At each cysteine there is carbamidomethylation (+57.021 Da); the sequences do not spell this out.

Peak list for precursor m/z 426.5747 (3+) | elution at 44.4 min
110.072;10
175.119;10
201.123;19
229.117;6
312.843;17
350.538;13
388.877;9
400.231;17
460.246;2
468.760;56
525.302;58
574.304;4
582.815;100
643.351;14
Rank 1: IDIHRPAQTAR
Match probability: 0.99
Modified residues: none | Calculated monoisotopic mass: 1276.7000 Da | Backbone bonds with an ion: 6 of 10 | Protein match: Small ribosomal subunit protein uS3 (rpsC, Q88QM9) | Protein positions: 55-65 | Taxon: Pseudomonas putida | Order not shown by the fragments: P6-A10
Annotation: 110.072: immonium H; 175.119: y1; 201.123: a2; 229.117: b2; 312.843: y8 3+; 350.538: y9 3+; 388.877: y10 3+; 400.231: y7 2+; 460.246: y8-NH3 2+; 468.760: y8 2+; 525.302: y9 2+; 574.304: y10-NH3 2+; 582.815: y10 2+; 643.351: y6

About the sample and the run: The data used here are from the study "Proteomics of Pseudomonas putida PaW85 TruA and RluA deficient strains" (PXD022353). The sample is from Pseudomonas putida KT2440. Conditions of this sample: strain: PaW85 (KT2440 isogenic); material: whole cells; genotype: wild type; medium: M9 glucose + casamino acids; time: mid-log phase. Protein digestion was performed with trypsin. Instrument | LTQ Orbitrap XL.